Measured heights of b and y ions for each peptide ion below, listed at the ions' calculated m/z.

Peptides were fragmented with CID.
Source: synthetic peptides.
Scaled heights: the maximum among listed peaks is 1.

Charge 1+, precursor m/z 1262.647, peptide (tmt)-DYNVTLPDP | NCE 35
508.260, 0.03 = b2; 622.303, 0.10 = b3; 721.372, 0.21 = b4; 822.419, 0.42 = b5; 918.457, 0.05 = y8;
935.504, 1.00 = b6; 1032.556, 0.04 = b7; 1147.583, 0.99 = b8

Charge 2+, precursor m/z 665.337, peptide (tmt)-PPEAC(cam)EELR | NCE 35
288.203, 0.56 = y2; 417.246, 0.13 = y3; 546.288, 0.03 = y4; 553.318, 0.29 = b3; 624.355, 0.12 = b4;
706.319, 0.04 = y5; 777.356, 0.32 = y6; 784.386, 0.10 = b5; 906.399, 0.03 = y7; 913.429, 0.29 = b6;
1003.451, 0.34 = y8; 1042.471, 1.00 = b7; 1155.555, 0.22 = b8

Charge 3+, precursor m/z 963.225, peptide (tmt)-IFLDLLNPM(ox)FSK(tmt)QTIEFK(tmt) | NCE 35
490.323, 0.20 = b2; 523.344, 0.40 = y2; 652.387, 0.20 = y3; 718.434, 1.00 = b4; 719.937, 0.40 = y8^2;
831.518, 0.40 = b5; 866.518, 0.20 = y5; 915.515, 0.80 = y11^2; 944.602, 0.60 = b6; 972.537, 0.20 = y12^2;
1058.645, 0.60 = b7; 1085.621, 0.80 = y14^2; 1143.134, 0.20 = y15^2; 1183.166, 0.60 = b16^2; 1273.211, 0.80 = y17^2

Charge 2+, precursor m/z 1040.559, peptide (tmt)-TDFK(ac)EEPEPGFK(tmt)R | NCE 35
331.218, 0.02 = b1; 446.245, 0.27 = b2; 530.311, 0.04 = y7^2; 532.377, 0.03 = y2; 593.313, 0.07 = b3;
594.832, 0.02 = y8^2; 659.354, 0.04 = y9^2; 679.445, 0.02 = y3; 736.467, 0.03 = y4; 744.406, 0.02 = y10^2;
763.419, 0.18 = b4; 774.875, 0.03 = b11^2; 817.941, 0.33 = y11^2; 833.519, 1.00 = y5; 875.454, 0.06 = y12^2;
892.461, 0.38 = b5; 953.504, 0.14 = b12^2; 962.562, 0.36 = y6; 1021.504, 0.55 = b6; 1059.615, 0.62 = y7;
1118.557, 0.03 = b7; 1188.657, 0.21 = y8; 1247.599, 0.52 = b8; 1317.700, 0.10 = y9; 1401.674, 0.01 = b10;
1487.806, 0.06 = y10; 1548.742, 0.02 = b11; 1634.874, 0.18 = y11; 1749.901, 0.04 = y12; 1906.000, 0.05 = b12

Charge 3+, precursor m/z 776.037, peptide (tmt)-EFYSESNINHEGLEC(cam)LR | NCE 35
288.203, 0.02 = y2; 359.213, 0.09 = b1; 448.234, 0.16 = y3; 506.281, 0.11 = b2; 507.245, 0.22 = y8^2;
564.267, 0.15 = y9^2; 577.276, 0.18 = y4; 620.809, 0.12 = y10^2; 669.345, 0.28 = b3; 677.830, 0.06 = y11^2;
690.360, 0.12 = y5; 721.346, 0.36 = y12^2; 725.844, 0.39 = b10^2; 747.382, 1.00 = y6; 756.377, 0.22 = b4;
785.868, 0.01 = y13^2; 790.365, 0.31 = b11^2; 818.876, 0.10 = b12^2; 829.384, 0.06 = y14^2; 875.418, 0.12 = b13^2;
876.424, 0.72 = y7; 885.419, 0.33 = b5; 910.915, 0.02 = y15^2; 939.939, 0.21 = b14^2; 972.451, 0.19 = b6;
984.449, 0.13 = y16^2; 1013.483, 0.35 = y8; 1019.954, 0.06 = b15^2; 1076.496, 0.10 = b16^2; 1086.494, 0.91 = b7;
1127.526, 0.34 = y9; 1199.578, 0.20 = b8; 1240.610, 0.03 = y10; 1313.621, 0.21 = b9; 1354.653, 0.02 = y11

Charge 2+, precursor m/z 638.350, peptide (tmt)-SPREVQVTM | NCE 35
251.106, 0.15 = y2; 317.202, 0.17 = b1; 350.174, 0.15 = y3; 399.737, 0.08 = b5^2; 431.726, 0.01 = y7^2;
463.766, 0.75 = b6^2; 478.233, 0.03 = y4; 513.301, 0.73 = b7^2; 563.825, 1.00 = b8^2; 570.356, 0.06 = b3;
577.301, 0.04 = y5; 699.399, 0.10 = b4; 798.467, 0.07 = b5; 862.445, 0.01 = y7; 926.526, 0.26 = b6;
959.498, 0.38 = y8; 1025.594, 0.28 = b7; 1126.642, 0.03 = b8

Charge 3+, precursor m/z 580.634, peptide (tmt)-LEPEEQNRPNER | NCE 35
175.119, 0.09 = y1; 258.132, 0.02 = y4^2; 336.183, 0.02 = y5^2; 343.254, 0.07 = b1; 393.204, 0.02 = y6^2;
418.204, 0.02 = y3; 457.234, 0.32 = y7^2; 472.297, 0.48 = b2; 515.257, 0.24 = y4; 521.755, 0.61 = y8^2;
569.350, 0.08 = b3; 613.322, 0.13 = b8^2; 634.803, 0.51 = y10^2; 661.849, 0.01 = b9^2; 671.358, 0.03 = y5;
698.392, 0.37 = b4; 699.324, 0.15 = y11^2; 718.870, 0.10 = b10^2; 783.391, 1.00 = b11^2; 785.401, 0.02 = y6;
827.435, 0.18 = b5; 955.493, 0.04 = b6; 1069.536, 0.02 = b7

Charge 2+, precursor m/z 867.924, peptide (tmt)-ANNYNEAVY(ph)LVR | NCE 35
274.187, 0.06 = y2; 301.207, 0.24 = b1; 387.271, 0.16 = y3; 415.250, 0.28 = b2; 522.250, 0.01 = y8^2;
529.293, 0.41 = b3; 603.781, 0.03 = y9^2; 630.301, 0.37 = y4; 660.803, 0.05 = y10^2; 692.357, 0.52 = b4;
717.824, 0.04 = y11^2; 729.370, 0.27 = y5; 800.407, 0.96 = y6; 806.399, 0.49 = b5; 929.449, 0.13 = y7;
935.442, 1.00 = b6; 1006.479, 0.76 = b7; 1043.492, 0.43 = y8; 1105.548, 0.63 = b8; 1206.555, 0.31 = y9;
1320.598, 0.20 = y10; 1348.577, 0.16 = b9; 1434.641, 0.26 = y11; 1461.661, 0.17 = b10; 1560.730, 0.46 = b11

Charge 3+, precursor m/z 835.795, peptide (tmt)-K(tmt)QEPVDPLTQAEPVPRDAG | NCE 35
358.247, 0.01 = b2^2; 422.768, 0.08 = b3^2; 471.295, 0.03 = b4^2; 515.257, 0.05 = y5; 520.262, 0.03 = y10^2;
578.342, 1.00 = b6^2; 587.428, 0.01 = b1; 626.869, 0.02 = b7^2; 675.854, 0.02 = y13^2; 683.411, 0.05 = b8^2;
711.378, 0.20 = y7; 715.487, 0.01 = b2; 733.368, 0.03 = y14^2; 797.964, 0.06 = b10^2; 840.421, 0.01 = y8;
844.529, 0.03 = b3; 898.004, 0.17 = b12^2; 911.458, 0.06 = y9; 946.530, 0.01 = b13^2; 996.064, 0.05 = b14^2;
1039.517, 0.03 = y10; 1040.651, 0.03 = b5; 1140.564, 0.04 = y11; 1155.677, 0.09 = b6; 1350.701, 0.24 = y13;
1465.728, 0.01 = y14; 1661.849, 0.01 = y16